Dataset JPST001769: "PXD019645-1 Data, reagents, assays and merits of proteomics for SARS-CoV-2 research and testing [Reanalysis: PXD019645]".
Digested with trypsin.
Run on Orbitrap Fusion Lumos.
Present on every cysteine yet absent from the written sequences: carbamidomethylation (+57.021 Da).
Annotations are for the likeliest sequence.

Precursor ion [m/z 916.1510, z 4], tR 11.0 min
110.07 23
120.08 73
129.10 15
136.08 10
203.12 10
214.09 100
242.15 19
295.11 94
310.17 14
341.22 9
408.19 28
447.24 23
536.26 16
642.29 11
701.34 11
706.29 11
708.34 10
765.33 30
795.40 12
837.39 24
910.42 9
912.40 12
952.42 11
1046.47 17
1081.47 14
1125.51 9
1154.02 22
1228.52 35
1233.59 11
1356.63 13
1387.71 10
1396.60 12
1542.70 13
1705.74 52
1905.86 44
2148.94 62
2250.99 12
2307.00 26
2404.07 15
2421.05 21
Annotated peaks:
- y2 +YK, 310.17
- y3 +H, 447.24
- y5 +NF, 708.34
- y6 +E, 837.39
- y7 +D, 952.42
- y8 +E, 1081.47
- y9 +F, 1228.52
- y10 +K, 1356.63
- y12 +GE, 1542.70
- y13 +Y, 1705.74
- y15 +SI, 1905.86
- y17++ +GE, 1046.47
- y18 +G, 2148.94
- y19++ +T, 1125.51
- y20 +G, 2307.00
- y20++, 1154.02
- y21 +N, 2421.05
- b2 +FM(+15.99), 295.11
- b3 +I, 408.19
- b4 +Q, 536.26
- b7 +GGD, 765.33
- b8 +F, 912.40
- y1-H2O, 129.10
- y21-NH3, 2404.07
- internal IQ, 242.15
- Imm-H, 110.07
- Imm-F, 120.08
- Imm-Y, 136.08
Leading candidate: FM(+15.99)IQGGDFSNQNGTGGESIYGEKFEDENFHYK, confident, 99%
Elemental formula: C161H225N41O56S
Theoretical neutral mass: 3660.5740 Da
Error: +0.3 ppm
Matched intensity: 77%
Backbone bonds with an ion: 21 of 31
Observed mass: 3660.575 Da
Order taken from the database: F1-M2, G5-D7, S9-Q11, G16-E17, S18-I19, G21-E22, N28-F29, Y31-K32